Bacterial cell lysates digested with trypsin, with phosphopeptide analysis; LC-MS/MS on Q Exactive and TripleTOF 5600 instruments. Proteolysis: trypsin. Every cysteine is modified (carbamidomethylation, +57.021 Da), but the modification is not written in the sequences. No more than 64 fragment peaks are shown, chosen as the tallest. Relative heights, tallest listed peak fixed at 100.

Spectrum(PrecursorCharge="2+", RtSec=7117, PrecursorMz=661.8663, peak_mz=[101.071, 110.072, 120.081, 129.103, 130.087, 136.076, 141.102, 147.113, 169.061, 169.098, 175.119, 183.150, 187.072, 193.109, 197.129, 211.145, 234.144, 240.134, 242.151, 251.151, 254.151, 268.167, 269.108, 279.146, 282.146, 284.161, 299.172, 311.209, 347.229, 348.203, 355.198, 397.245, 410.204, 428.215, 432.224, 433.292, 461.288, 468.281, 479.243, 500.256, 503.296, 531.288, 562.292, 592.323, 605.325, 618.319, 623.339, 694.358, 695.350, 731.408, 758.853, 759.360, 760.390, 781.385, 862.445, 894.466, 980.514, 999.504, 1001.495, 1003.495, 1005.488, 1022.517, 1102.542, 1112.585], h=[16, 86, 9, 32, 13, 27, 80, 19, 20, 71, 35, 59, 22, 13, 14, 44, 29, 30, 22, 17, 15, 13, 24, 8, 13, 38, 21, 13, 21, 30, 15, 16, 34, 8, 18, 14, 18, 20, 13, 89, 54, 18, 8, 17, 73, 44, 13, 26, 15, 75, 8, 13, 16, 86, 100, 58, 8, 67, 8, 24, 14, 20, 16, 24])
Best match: IPIHMIDTINR
Match confidence: 0.99
Modified residues: none
Mass error: +0.3 ppm
Intensity explained: 46%
Bonds covered: 8 of 10
Source protein: RNA polymerase sigma factor RpoD (rpoD, P55993)
Location: 509-519
Fragment annotation:
ion	m/z
y1 +R	175.12
y4 +TIN	503.30
y5 +D	618.32
y6 +I	731.41
y7 +M	862.45
y8 +H	999.50
y8++	500.26
y9 +I	1112.59
y10++ +P	605.33
b2 +IP	211.15
b4 +IH	461.29
b5 +M	592.32
a2	183.15
a4	433.29
int IH	251.15
int HM	269.11
int PIH	348.20
int PIHM	479.24
imm H	110.07